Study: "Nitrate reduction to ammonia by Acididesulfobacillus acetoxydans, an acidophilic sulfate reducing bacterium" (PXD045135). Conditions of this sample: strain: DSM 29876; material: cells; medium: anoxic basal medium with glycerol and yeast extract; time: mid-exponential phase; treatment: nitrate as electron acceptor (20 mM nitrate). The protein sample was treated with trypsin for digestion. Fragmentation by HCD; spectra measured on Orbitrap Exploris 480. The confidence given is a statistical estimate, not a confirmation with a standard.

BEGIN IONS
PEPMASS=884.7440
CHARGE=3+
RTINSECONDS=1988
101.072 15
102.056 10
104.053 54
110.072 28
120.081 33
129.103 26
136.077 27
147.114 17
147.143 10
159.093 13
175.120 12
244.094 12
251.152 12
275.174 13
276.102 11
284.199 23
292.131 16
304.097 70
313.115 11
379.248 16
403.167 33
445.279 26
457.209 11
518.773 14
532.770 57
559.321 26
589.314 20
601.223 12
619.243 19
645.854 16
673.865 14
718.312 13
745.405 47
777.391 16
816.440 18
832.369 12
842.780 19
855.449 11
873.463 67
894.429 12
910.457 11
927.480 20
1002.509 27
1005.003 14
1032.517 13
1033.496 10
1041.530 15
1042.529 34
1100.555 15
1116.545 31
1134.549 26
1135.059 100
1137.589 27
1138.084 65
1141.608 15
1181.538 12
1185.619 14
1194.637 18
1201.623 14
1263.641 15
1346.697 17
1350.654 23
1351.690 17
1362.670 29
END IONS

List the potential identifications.
1. DGMVTDVGGINDQSFNEGAWNGLQK (very high, 99%)

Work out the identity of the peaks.
304.10 b3
873.46 y8
104.05 imm. M
745.41 y6
403.17 b4
120.08 imm. F
1116.55 y10
1002.51 y9
559.32 y5
445.28 y4
129.10 y1-H2O
1350.65 y12
619.24 b6
816.44 y7
147.11 y1
101.07 imm. Q
275.17 y2
718.31 b7
159.09 imm. W
276.10 a3
102.06 imm. E

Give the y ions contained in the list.
y1, y2, y4, y5, y6, y7, y8, y9, y10 and y12.